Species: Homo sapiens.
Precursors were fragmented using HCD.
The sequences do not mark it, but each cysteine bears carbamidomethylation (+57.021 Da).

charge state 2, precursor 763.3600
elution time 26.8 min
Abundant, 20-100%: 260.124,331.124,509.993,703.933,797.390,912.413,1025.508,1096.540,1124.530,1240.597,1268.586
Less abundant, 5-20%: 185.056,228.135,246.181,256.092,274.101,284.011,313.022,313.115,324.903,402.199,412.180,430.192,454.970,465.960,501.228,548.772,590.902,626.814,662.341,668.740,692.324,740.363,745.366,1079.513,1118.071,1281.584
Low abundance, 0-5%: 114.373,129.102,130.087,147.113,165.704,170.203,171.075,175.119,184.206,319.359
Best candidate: DSAGVAIDGNNHEVK (probable, 90%)
Modified residues: none; Molecular formula: C62H100N20O25; Monoisotopic mass: 1524.7168 Da; Precursor mass error: -7.5 ppm; Matched intensity: 53%; Bond coverage: 10 of 14; Protein: Glutamine--fructose-6-phosphate aminotransferase [isomerizing] 2 (GFPT2, O94808); Taxon: Homo sapiens; Order not shown by the fragments: D1-S2, N10-E13
Fragment ions:
147.113,y1
246.181,y2
740.363,y6
797.390,y7
912.413,y8
1025.508,y9
1096.540,y10
548.772,y10++
626.814,y12++
662.341,y13++
274.101,b3
331.124,b4
430.192,b5
501.228,b6
129.102,y1-H2O
130.087,y1-NH3
1079.513,y10-NH3
185.056,b2-H2O
256.092,b3-H2O
313.115,b4-H2O
412.180,b5-H2O
402.199,a5
228.135,internal AGV